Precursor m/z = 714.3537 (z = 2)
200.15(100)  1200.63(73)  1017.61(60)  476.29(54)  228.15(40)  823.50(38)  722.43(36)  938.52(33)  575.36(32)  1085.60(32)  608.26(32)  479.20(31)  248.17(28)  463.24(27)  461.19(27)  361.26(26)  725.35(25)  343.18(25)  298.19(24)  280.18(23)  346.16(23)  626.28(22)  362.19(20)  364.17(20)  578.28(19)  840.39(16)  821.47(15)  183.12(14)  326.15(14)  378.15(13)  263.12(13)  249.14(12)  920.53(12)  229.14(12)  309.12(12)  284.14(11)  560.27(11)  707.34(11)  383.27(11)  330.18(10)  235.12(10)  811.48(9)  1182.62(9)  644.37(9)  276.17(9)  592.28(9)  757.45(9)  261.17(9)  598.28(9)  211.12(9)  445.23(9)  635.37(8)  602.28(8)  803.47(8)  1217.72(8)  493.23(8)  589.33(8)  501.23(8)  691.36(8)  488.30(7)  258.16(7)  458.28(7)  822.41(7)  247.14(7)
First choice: NLDFDTFVDLTK (0.99)
Formula: C65H98N14O22 | Calculated monoisotopic mass: 1426.6980 Da | Bonds covered: 9 of 11 | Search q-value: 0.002 | Neutral mass: 1426.693 Da | Residues whose order the peaks leave open: N1-L2, T11-K12
Fragment assignments: 200.15 [a2] | 211.12 [b2-NH3] | 228.15 [b2] | 248.17 [y2] | 326.15 [b3-NH3] | 343.18 [b3] | 361.26 [y3] | 458.28 [y4-H2O] | 476.29 [y4] | 575.36 [y5] | 722.43 [y6] | 823.50 [y7] | 920.53 [y8-H2O] | 938.52 [y8] | 1085.60 [y9] | 1182.62 [y10-H2O] | 1200.63 [y10]

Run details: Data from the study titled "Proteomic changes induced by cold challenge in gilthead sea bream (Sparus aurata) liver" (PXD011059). The sample was obtained from Sparus aurata. Liver lysed in urea/thiourea/CHAPS buffer with TissueLyser; filter-aided sample preparation (reduction, alkylation, trypsin); nanoLC (NanoAcquity) coupled to Q-TOF Ultima MS/MS; Sequest-HT in Proteome Discoverer; label-free quantification. Sample conditions: material: liver (pool of three fish); time: t2 (end of 4-week cold maintenance at 11 °C); medium: experimental feed formulation; setting: recirculating aquaculture system tanks; extract: urea/thiourea/CHAPS protein extract, filter-aided tryptic digest. Enzyme: trypsin. Instrument for these spectra: Q-Tof Ultima. Fragments were measured at unit resolution, so match them within 0.5 m/z.